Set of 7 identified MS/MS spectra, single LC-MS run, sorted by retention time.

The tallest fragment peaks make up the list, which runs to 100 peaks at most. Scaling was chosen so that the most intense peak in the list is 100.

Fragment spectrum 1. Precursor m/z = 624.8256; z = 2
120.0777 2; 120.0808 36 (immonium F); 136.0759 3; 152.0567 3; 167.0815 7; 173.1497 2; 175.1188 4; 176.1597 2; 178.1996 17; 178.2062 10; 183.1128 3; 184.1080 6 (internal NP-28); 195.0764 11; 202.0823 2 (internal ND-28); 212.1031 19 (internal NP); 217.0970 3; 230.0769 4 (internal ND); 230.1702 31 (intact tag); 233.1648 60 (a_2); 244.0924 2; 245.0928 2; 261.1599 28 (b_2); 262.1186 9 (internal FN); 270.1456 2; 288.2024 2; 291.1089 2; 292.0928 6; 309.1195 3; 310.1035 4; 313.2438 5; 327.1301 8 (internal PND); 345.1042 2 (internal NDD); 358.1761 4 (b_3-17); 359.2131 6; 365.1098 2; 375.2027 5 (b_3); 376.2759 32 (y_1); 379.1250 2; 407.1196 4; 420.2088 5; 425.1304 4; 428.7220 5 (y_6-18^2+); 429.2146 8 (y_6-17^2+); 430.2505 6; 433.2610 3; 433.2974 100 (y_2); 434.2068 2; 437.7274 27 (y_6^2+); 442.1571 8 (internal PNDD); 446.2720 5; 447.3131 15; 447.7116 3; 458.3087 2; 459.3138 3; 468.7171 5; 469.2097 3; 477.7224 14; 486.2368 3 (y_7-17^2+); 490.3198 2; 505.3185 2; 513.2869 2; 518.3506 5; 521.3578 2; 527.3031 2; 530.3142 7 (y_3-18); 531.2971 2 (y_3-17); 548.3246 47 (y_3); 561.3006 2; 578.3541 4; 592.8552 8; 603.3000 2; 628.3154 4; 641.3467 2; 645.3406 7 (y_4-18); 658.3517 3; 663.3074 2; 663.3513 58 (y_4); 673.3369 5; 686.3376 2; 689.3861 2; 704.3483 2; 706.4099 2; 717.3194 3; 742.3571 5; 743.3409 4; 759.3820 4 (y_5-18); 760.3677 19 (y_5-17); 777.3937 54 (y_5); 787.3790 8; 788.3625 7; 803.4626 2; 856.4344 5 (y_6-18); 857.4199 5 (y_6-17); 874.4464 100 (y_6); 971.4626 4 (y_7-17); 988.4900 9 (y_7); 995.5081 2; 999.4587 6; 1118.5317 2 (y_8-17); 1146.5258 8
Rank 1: LFNPNDDGK[+229.1629] [secure]

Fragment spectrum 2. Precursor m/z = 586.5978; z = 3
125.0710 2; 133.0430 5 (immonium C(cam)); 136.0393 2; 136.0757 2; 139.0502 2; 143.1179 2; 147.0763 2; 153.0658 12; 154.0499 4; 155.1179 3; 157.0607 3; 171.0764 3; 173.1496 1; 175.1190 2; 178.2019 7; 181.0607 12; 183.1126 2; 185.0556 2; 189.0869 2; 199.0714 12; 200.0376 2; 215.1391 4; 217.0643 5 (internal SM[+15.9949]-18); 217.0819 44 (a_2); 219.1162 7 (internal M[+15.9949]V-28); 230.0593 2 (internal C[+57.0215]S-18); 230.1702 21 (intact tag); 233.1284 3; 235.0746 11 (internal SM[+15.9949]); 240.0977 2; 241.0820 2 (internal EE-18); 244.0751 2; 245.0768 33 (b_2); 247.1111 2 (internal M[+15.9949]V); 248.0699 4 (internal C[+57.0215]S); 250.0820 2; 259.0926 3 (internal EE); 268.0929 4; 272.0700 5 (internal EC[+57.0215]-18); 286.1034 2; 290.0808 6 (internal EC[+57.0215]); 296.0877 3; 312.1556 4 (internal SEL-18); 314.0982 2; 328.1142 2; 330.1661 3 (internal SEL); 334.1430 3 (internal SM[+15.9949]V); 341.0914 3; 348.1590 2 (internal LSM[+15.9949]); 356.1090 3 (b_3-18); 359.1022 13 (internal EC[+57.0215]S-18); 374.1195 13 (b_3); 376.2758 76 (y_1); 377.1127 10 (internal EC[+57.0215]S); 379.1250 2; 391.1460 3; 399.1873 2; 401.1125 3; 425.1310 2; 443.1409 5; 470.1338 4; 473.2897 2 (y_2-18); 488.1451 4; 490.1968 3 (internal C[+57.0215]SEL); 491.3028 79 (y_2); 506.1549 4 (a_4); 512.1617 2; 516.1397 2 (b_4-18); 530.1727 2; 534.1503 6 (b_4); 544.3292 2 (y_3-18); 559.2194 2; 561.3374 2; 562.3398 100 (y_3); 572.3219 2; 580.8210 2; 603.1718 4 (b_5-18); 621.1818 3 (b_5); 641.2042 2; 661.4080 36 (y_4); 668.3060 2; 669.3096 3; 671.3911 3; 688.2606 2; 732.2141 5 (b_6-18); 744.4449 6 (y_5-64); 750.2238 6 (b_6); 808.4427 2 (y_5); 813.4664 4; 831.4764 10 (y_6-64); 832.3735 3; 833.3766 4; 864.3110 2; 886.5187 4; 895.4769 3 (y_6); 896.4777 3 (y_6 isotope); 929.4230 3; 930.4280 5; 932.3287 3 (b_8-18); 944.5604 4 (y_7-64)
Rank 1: DEEC[+57.0215]SELSM[+15.9949]VADK[+229.1629] [secure]

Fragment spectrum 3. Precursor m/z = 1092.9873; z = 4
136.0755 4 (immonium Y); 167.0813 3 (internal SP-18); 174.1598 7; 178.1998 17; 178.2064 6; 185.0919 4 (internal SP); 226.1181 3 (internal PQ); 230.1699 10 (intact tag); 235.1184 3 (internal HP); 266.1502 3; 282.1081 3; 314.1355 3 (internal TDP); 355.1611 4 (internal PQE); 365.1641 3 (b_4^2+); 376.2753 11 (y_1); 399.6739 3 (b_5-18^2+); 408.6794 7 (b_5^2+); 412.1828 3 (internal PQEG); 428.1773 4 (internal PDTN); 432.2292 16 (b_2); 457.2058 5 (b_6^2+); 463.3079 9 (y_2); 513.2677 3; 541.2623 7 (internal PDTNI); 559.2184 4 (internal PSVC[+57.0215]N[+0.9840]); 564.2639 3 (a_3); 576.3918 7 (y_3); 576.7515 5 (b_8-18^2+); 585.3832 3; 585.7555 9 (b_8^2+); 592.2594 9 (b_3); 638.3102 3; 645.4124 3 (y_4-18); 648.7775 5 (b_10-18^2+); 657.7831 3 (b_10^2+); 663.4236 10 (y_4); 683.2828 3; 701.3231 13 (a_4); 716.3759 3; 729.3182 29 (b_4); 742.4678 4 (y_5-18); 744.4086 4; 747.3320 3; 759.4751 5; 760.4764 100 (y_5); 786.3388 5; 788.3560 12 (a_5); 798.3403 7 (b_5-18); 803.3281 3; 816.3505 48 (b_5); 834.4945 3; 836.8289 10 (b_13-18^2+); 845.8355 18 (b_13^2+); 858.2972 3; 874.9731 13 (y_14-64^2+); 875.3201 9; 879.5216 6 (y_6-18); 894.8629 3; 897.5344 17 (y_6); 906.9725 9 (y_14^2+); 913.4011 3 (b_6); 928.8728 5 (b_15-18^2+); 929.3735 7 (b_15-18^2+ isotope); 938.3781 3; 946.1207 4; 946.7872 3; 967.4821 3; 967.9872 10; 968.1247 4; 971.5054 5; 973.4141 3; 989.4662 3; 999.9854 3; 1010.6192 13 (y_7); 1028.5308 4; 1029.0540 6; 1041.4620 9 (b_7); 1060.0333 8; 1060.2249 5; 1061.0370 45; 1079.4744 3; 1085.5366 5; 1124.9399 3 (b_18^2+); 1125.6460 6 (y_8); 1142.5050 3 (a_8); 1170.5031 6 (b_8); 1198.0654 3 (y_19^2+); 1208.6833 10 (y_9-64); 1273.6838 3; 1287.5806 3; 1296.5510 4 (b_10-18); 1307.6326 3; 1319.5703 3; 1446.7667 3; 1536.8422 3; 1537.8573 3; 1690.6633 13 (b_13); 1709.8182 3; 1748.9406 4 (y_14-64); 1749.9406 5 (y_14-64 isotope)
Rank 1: [+229.1629]-SDC[+57.0215]HSPQEGSC[+57.0215]TDPSVC[+57.0215]N[+0.9840]GSYPDTNIM[+15.9949]DLHPSLSK[+229.1629] selected as M+1 [probable]

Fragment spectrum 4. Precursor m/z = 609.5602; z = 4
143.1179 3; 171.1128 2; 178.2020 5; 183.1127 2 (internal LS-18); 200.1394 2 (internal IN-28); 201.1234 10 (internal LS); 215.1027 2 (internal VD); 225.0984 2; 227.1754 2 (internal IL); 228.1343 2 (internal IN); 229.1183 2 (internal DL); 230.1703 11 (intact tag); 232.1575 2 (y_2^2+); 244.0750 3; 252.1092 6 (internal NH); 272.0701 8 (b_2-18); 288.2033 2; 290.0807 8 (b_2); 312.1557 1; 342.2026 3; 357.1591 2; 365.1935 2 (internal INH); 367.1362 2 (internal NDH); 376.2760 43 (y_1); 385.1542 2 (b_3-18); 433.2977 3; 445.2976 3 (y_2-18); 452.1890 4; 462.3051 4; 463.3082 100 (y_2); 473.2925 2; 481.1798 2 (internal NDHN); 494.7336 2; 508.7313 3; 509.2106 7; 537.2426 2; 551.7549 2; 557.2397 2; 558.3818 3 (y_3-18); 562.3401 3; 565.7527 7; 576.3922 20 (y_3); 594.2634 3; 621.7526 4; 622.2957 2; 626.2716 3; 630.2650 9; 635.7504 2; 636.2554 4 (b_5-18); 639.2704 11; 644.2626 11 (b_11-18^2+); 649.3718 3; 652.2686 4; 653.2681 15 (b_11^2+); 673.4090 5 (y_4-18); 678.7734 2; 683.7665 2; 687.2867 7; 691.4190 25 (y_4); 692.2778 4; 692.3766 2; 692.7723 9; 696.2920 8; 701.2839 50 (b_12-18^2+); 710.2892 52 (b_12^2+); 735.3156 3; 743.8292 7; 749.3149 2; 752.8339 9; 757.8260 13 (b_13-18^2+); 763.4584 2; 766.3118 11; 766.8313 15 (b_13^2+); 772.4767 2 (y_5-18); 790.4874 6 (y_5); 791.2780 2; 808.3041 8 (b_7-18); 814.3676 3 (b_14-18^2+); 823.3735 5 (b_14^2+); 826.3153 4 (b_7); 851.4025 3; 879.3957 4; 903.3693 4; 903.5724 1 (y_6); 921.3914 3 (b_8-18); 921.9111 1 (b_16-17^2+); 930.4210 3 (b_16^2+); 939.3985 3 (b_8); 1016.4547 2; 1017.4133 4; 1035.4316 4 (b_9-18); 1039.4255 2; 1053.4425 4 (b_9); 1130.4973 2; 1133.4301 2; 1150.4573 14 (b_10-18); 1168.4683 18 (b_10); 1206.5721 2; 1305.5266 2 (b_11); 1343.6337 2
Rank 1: EC[+57.0215]INHGDLNDHNILVDLSK[+229.1629] [secure]

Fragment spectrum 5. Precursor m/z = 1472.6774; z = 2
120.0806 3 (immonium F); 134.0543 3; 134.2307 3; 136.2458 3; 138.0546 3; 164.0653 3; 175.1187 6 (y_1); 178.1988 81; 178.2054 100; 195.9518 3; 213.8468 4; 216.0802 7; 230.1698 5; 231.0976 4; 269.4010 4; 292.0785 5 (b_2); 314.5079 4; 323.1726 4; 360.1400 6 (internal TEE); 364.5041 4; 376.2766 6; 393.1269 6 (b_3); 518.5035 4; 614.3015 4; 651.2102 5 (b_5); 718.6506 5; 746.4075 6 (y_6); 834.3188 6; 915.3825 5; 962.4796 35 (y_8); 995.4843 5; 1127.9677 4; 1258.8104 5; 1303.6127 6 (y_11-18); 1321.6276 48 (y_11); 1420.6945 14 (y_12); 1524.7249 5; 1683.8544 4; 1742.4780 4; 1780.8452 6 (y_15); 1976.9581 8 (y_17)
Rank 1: C[+57.0215]MTEEIFGPVTC[+57.0215]VVPFDSEEEVITR [probable]

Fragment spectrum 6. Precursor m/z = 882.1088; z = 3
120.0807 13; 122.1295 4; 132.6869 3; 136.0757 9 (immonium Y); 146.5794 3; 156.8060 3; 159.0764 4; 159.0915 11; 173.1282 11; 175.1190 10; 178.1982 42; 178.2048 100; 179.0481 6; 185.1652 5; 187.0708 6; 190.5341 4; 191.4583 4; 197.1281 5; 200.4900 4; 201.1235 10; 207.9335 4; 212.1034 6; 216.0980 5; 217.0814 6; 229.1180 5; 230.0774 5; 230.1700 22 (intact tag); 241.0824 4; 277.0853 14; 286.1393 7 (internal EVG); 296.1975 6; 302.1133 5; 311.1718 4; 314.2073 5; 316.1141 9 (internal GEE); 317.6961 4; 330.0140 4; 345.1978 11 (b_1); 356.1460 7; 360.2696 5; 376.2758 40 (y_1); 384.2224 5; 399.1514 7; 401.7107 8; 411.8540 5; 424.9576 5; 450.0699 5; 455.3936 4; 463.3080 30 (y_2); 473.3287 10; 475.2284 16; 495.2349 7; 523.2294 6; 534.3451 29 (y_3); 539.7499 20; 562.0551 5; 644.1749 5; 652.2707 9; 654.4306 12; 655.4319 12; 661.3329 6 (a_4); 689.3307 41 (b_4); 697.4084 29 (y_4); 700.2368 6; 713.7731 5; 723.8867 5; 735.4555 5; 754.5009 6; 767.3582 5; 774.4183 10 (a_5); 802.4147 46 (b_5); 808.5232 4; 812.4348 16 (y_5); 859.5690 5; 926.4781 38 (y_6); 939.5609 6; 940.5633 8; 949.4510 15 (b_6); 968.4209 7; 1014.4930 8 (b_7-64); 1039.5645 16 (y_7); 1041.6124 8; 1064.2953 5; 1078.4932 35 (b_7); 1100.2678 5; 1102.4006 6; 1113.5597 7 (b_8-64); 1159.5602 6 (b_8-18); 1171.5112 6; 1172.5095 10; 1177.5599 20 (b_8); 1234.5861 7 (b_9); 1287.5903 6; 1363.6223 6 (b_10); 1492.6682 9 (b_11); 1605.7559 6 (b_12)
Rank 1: [+229.1629]-N[+0.9840]SEQIM[+15.9949]EVGEELINDYASK[+229.1629] [secure]

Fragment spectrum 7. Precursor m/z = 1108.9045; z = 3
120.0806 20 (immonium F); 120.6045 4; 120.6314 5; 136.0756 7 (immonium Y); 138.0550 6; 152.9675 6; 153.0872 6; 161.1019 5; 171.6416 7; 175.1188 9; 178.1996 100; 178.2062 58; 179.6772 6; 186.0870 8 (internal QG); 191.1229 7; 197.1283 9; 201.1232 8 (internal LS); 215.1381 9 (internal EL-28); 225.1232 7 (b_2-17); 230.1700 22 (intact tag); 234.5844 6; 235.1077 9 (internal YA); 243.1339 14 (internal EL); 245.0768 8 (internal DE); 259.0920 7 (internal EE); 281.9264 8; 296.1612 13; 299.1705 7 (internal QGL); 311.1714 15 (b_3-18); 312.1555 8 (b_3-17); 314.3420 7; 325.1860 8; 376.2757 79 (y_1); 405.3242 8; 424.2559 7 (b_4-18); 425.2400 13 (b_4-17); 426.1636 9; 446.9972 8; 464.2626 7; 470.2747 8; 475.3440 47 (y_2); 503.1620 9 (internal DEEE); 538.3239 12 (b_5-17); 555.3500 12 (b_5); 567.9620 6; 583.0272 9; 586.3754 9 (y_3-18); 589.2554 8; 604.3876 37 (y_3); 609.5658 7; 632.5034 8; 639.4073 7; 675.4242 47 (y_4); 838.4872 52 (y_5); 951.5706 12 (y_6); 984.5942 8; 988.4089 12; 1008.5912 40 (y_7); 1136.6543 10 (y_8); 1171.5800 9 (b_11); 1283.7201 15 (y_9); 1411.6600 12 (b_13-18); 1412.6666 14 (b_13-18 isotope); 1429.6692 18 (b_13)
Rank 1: QLSLLSDGIDEEELIEAADFQGLYAEVK[+229.1629] [probable]

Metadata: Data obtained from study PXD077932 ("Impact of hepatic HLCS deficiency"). Organism: Mus musculus. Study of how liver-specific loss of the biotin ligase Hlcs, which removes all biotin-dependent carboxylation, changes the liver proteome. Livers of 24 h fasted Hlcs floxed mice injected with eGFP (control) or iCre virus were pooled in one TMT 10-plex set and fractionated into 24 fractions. Conditions of this sample: run type: fraction series; material: liver; genotype: Hlcs floxed; time: 24 h fasted; tmt mix: eGFP-injected control and iCre-injected Hlcs liver knockout; fraction: 19. The peptides come from proteins digested with trypsin. The mass spectrometer used was Orbitrap Fusion Lumos, with HCD as the fragmentation method.